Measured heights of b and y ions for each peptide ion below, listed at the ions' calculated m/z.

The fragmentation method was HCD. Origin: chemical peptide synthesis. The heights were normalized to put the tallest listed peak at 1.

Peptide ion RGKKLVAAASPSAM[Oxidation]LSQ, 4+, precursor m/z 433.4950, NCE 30
147.076 [1.00] "y1"
234.108 [0.21] "y2"
235.664 [0.04] "b4²⁺"
292.206 [0.03] "b5²⁺"
328.210 [0.03] "b10³⁺"
341.740 [0.12] "b6²⁺"
347.193 [0.06] "y3"
377.258 [0.16] "b7²⁺"
412.777 [0.34] "b8²⁺"
448.295 [0.63] "b9²⁺"
462.262 [0.07] "b14³⁺"
491.811 [0.96] "b10²⁺"
540.338 [0.06] "b11²⁺"
565.265 [0.03] "y5"
583.404 [0.05] "b5"
583.854 [0.21] "b12²⁺"
619.372 [0.67] "b13²⁺"
682.472 [0.06] "b6"
692.890 [0.25] "b14²⁺"
753.509 [0.08] "b7"
824.547 [0.06] "b8"
895.584 [0.05] "b9"
982.616 [0.09] "b10"

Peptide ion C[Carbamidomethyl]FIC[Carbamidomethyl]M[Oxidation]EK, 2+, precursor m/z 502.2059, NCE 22
147.113 [0.04] "y1"
276.155 [0.04] "y2"
308.106 [0.48] "b2"
348.656 [0.06] "y5²⁺"
421.190 [0.16] "b3"
422.191 [0.04] "y6²⁺"
423.191 [0.07] "y3"
581.221 [0.02] "b4"
583.221 [0.58] "y4"
696.305 [1.00] "y5"
843.374 [0.15] "y6"
857.299 [0.04] "b6"

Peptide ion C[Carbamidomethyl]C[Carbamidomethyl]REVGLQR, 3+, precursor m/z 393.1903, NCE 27
175.119 [0.32] "y1"
208.634 [0.04] "y3²⁺"
239.088 [0.05] "b3²⁺"
303.178 [0.29] "y2"
303.610 [0.24] "b4²⁺"
416.262 [0.13] "y3"
429.251 [0.16] "y7²⁺"
473.283 [1.00] "y4"
477.170 [0.03] "b3"
509.267 [0.45] "y8²⁺"
572.352 [0.08] "y5"
606.212 [0.24] "b4"
705.281 [0.03] "b5"
762.302 [0.08] "b6"

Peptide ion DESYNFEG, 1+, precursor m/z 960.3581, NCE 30
205.082 [0.11] "y2"
245.077 [1.00] "b2"
332.109 [0.88] "b3"
352.150 [0.20] "y3"
609.215 [0.16] "b5"
756.284 [0.47] "b6"

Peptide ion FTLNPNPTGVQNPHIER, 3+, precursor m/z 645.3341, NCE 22
175.119 [0.01] "y1"
249.123 [0.12] "b2"
304.162 [0.01] "y2"
326.182 [0.01] "y5²⁺"
362.207 [0.02] "b3"
476.250 [0.20] "b4"
525.278 [0.08] "y9²⁺"
575.802 [0.01] "y10²⁺"
624.328 [0.29] "y11²⁺"
651.357 [0.04] "y5"
681.350 [0.06] "y12²⁺"
687.346 [0.02] "b6"
729.876 [1.00] "y13²⁺"
765.400 [0.02] "y6"
786.898 [0.20] "y14²⁺"
843.440 [0.11] "y15²⁺"
893.459 [0.02] "y7"
893.963 [0.02] "y16²⁺"
1247.649 [0.02] "y11"

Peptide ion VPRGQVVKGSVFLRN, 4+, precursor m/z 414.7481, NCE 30
133.061 [0.01] "y1"
269.658 [0.05] "b5²⁺"
275.161 [0.04] "y4²⁺"
289.162 [0.09] "y2"
319.193 [0.02] "b6²⁺"
402.246 [0.37] "y3"
460.769 [0.13] "y8²⁺"
487.288 [0.04] "y13³⁺"
504.801 [0.14] "b10²⁺"
510.303 [0.08] "y9²⁺"
519.639 [1.00] "y14³⁺"
538.310 [0.27] "b5"
549.314 [0.35] "y4"
554.335 [0.06] "b11²⁺"
637.378 [0.35] "b6"
648.383 [0.06] "y5"
735.415 [0.08] "y6"
736.446 [0.11] "b7"
792.436 [0.37] "y7"
920.531 [0.11] "y8"

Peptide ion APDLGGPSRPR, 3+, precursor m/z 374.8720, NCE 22
169.097 [0.08] "b2"
284.124 [0.04] "b3"
335.193 [0.02] "y6²⁺"
363.704 [0.29] "y7²⁺"
420.246 [0.37] "y8²⁺"
477.759 [1.00] "y9²⁺"
526.286 [0.37] "y10²⁺"

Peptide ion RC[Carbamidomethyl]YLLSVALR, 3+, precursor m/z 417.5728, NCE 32
175.119 [0.52] "y1"
240.605 [0.01] "b3²⁺"
288.203 [0.12] "y2"
317.139 [0.21] "b2"
359.240 [0.57] "y3"
458.309 [0.29] "y4"
480.202 [0.66] "b3"
545.341 [1.00] "y5"
593.286 [0.78] "b4"
658.425 [0.19] "y6"
706.370 [0.16] "b5"
793.403 [0.08] "b6"